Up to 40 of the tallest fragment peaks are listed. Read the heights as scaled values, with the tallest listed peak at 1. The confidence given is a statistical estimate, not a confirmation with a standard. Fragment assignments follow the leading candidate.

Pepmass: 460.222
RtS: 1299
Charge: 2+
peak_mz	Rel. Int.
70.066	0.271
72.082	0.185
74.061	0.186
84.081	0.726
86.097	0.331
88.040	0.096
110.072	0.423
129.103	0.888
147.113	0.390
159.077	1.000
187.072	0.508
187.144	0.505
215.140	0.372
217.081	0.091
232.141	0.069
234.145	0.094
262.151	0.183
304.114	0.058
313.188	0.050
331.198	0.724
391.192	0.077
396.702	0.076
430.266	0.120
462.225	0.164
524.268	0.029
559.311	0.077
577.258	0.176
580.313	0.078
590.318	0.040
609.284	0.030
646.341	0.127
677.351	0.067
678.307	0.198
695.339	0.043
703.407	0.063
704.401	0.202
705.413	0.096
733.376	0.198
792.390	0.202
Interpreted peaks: 147.113 y1, 234.145 y2, 331.198 y3, 430.266 y4, 559.311 y5, 646.341 y6, 733.376 y7, 187.072 b2, 129.103 y1-H2O, 313.188 y3-H2O, 88.040 a1, 159.077 a2, 217.081 int. SE, 304.114 int. SSE, 70.066 immonium P, 72.082 immonium V, 84.081 immonium K-NH3
Peptide call: DASSEVPSK
Confidence: very strong, 99%
Not ruled out: nothing close
PTMs: none; Chemical formula: C37H62N10O17; Theoretical neutral mass: 918.4294 Da; Explained intensity: 61%; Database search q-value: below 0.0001; Protein match: Structural maintenance of chromosomes protein 5 (Smc5, Q8CG46); Species: Mus musculus; Precursor neutral mass: 918.429 Da; Order not fixed by the main ion series: D1-A2

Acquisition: Organism: Mus musculus. Recorded for this sample: material: nuclear extract; extract: GFP-trap immunoprecipitate. Digest: trypsin. Acquisition details: instrument Q Exactive HF-X, fragmentation HCD.